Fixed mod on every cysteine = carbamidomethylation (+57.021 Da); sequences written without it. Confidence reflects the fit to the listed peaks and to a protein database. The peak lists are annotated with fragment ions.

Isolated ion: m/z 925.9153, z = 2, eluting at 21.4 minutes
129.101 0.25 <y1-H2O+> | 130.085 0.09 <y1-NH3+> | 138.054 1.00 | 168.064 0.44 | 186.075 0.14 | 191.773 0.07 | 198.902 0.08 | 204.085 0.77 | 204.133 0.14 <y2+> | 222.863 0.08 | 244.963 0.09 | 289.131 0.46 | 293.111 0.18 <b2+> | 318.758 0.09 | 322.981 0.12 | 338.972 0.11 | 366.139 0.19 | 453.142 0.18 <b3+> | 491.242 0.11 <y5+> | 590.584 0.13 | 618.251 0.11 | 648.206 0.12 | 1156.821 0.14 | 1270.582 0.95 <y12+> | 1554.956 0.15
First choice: YECKPGYYVAESAEGK, fairly high
PTMs: only the fixed ones
Molecular formula: C82H119N19O28S
Calculated mass: 1849.8193 Da
Precursor error: -1.7 ppm
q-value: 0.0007
Source protein: Pappalysin-2 (PAPPA2, Q9BXP8)
Protein positions: 1554-1569
Stretches of unproven order: Y1-E2, P5-E11, S12-E14, G15-K16

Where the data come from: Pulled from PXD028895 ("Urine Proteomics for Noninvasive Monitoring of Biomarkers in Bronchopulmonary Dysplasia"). The sample material stems from Homo sapiens. Conditions of this sample: material: urine; time: within 72 hours of birth; extract: MStern Blotting tryptic digest. Protease: trypsin. Data were collected with HCD fragmentation on Q Exactive.